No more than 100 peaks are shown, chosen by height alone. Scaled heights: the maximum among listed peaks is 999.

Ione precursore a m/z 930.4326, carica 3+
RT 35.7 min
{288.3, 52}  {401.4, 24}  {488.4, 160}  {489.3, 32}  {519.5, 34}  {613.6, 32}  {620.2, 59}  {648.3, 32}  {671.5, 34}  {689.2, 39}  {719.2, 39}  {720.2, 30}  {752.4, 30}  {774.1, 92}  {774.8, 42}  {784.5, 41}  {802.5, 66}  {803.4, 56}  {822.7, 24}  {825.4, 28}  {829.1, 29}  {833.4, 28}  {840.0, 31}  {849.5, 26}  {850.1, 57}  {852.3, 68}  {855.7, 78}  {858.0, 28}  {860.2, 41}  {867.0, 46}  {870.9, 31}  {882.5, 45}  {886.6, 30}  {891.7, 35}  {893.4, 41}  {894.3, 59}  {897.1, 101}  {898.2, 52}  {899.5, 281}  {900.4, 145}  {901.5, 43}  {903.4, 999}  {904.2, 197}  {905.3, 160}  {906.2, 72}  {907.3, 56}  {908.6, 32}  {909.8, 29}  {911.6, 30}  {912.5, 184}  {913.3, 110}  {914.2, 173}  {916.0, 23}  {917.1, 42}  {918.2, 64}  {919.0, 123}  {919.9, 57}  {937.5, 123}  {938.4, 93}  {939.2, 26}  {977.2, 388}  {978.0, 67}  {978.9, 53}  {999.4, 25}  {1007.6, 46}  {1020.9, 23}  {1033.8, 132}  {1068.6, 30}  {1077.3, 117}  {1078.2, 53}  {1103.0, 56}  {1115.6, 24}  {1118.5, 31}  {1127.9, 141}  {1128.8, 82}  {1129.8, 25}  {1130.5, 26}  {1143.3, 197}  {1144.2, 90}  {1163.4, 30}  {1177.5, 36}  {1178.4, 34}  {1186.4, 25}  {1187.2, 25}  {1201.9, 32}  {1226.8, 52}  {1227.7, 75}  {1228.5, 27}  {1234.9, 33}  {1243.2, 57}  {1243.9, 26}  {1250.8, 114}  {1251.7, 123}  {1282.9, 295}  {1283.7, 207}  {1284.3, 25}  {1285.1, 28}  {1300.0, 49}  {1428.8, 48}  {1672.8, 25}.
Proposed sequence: QPYM(ox)TSISYRPAC(cam)YRPC(triox)YSILR (85%) / other (15%)
Mods: oxidation on M4, carbamidomethylation on C13 and trioxidation on C17
Chemical formula: C121H185N33O37S3
Theoretical neutral mass: 2788.2771 Da
Error: -0.4 ppm
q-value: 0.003
Protein match: Keratin-associated protein 16-1 (KRTAP16-1, A8MUX0)
Stretches of unproven order: Q1-P2, Y3-M4, S8-R10, P11-R15, C17-Y18, L21-R22
Marked peaks:
mz,ion
977.2,y15^2
1282.9,y20^2
899.5,y7
488.4,y4
900.4,y7 isotope
1127.9,y18^2
1033.8,y16^2
1251.7,b20^2
1077.3,y17^2
774.1,y12^2
802.5,y6
620.2,b5-17
288.3,y2
489.3,y4 isotope
401.4,y3

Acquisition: The sample derives from Homo sapiens. Recorded for this sample: strain: HEK293T; material: nuclear extract; extract: Strep-Tactin pull-down. The proteins had been digested by trypsin. Instrument: Orbitrap Fusion Lumos; fragmentation: CID. Fragment tolerance: 0.5 m/z.